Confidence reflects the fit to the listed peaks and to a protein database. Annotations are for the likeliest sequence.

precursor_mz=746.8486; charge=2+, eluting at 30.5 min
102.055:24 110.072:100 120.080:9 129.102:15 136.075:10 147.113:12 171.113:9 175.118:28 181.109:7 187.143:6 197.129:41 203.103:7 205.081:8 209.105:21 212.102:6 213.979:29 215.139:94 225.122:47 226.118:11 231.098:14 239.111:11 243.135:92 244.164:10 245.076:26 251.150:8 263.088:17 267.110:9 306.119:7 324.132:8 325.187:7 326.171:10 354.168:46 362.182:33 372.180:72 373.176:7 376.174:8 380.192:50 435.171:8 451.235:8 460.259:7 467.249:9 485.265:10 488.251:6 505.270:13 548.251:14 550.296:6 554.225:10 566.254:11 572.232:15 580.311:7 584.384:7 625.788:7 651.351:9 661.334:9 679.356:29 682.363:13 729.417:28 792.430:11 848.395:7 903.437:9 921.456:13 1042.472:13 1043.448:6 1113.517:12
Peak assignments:
205.081,y2 +GE
435.171,y4 +TE
572.232,y5 +H
1042.472,y9
1113.517,y10 +A
625.788,y11^2 +H
243.135,b2 +EI
380.192,b3 +H
451.235,b4 +A
566.254,b5 +D
792.430,b7 +LL
921.456,b8 +E
554.225,y5-H2O
225.122,b2-H2O
362.182,b3-H2O
548.251,b5-H2O
661.334,b6-H2O
102.055,a1
215.139,a2
181.109,internal HA-CO
203.103,internal TE-CO
209.105,internal HA
231.098,internal TE
251.150,internal IH
267.110,internal EH
324.132,internal HAD
110.072,H immonium
Candidate peptides:
1. EIHADLLEHTEGE [high]
Elemental formula: C63H97N17O25
Calculated monoisotopic mass: 1491.6842 Da
Precursor error: -1.0 ppm
Intensity explained: 54%
Cleavages seen: 8 of 12
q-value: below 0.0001
Source protein: DNA-directed RNA polymerase subunit omega (rpoZ, P9WGY5)
Residues the ladder does not order: E1-I2, T10-E11, G12-E13

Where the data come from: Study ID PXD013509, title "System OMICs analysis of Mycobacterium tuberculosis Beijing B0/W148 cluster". Species of origin: Mycobacterium tuberculosis. The sample: material: cells; medium: Middlebrook 7H9 with OADC; extract: whole-cell lysate, in-gel trypsin digest. The digest was prepared with trypsin. Acquisition instrument: Q Exactive.